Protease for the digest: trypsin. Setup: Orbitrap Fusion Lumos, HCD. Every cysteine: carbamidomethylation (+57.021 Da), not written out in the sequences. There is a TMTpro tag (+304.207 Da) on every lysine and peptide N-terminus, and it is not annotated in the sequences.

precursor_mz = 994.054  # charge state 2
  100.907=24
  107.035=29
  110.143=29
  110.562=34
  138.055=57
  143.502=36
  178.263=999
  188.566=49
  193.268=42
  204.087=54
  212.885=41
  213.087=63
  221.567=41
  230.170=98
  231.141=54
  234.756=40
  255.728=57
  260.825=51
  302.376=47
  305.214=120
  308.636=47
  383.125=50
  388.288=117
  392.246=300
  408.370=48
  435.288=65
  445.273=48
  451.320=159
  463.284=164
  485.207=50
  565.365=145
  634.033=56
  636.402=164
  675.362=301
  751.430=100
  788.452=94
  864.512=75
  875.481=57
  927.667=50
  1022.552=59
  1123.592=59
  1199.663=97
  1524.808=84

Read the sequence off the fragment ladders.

For the precursor at m/z 994.054 in charge state 2+, the neutral mass is 1986.093 Da.

y series, read from the C-terminus, beginning at water plus a proton (19.018):
y1 451.320: +432.302 = K(+304.21)
y2 565.365: +114.045 = N
y3 636.402: +71.037 = A
y4 751.430: +115.028 = D
y5 864.512: +113.082 = L/I
y(n) 1199.663: +335.151 = an unassigned stretch
y(n) 1524.808: +325.145 = an unassigned stretch
Delta (MH+ - last y): 462.29 = a gap that could be A + S, or G + T, after taking off the terminal +304.21

b ions, from the N-terminus, starting at a proton (1.007):
b1 392.246: +391.239 = S with the terminal +304.21
b2 463.284: +71.038 = A
b4 675.362: +212.078 = a gap that could be D + P
b5 788.452: +113.090 = L/I
b6 875.481: +87.029 = S
b7 1022.552: +147.071 = F
b8 1123.592: +101.040 = T

Putting the steps together: SA{212.078}LSFTLDANK. This is not a full sequence. L is written for L/I.

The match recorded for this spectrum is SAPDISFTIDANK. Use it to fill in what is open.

PD accounts for the 212.078 gap (calc. 212.080).
The whole peptide comes to 1986.092 Da, against 1986.093 measured.

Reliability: firm, 99%
Peak assignments: b4 = 675.362 | b1 = 392.246 | b2 = 463.284 | y3 = 636.402 | y1 = 451.320 | y2 = 565.365 | whole tag = 305.214 | y4 = 751.430 | y8 = 1199.663 | b5 = 788.452 | y11 = 1524.808 | y5 = 864.512 | a2 = 435.288 | internal-PD = 213.087 | b8 = 1123.592 | b7 = 1022.552 | b6 = 875.481 | b2-H2O = 445.273